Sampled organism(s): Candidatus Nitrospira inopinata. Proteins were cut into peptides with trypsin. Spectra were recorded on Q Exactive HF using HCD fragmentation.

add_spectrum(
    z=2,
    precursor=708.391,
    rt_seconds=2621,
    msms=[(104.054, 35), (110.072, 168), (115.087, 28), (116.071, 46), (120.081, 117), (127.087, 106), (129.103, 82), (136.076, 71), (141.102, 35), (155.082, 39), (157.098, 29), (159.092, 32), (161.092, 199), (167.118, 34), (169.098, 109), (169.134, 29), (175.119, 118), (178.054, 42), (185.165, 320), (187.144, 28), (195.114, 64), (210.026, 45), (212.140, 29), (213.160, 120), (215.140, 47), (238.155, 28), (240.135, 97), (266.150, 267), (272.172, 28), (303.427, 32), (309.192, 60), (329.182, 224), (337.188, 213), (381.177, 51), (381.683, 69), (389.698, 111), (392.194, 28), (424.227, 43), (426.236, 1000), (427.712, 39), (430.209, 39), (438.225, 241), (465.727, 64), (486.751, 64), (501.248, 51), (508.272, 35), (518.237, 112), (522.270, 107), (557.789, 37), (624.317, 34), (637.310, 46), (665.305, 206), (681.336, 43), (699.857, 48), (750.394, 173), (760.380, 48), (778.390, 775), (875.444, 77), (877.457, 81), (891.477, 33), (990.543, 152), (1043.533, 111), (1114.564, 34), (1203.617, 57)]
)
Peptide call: VLPGPEHFLPPAAA
Probability: 65%
Runners-up: none in contention
Observed mass: 1414.767 Da
Matched peaks: 110.07 is imm. H, 120.08 is imm. F, 161.09 is y2, 185.17 is a2, 213.16 is b2, 240.14 is int(PAA), 266.15 is int(PPA), 329.18 is y4, 337.19 is int(PPAA), 381.18 is int(PGPE), 426.24 is y5, 518.24 is int(PGPEH), 624.32 is int(PEHFL), 665.31 is int(PGPEHF), 877.46 is b8, 990.54 is b9, 1203.62 is y12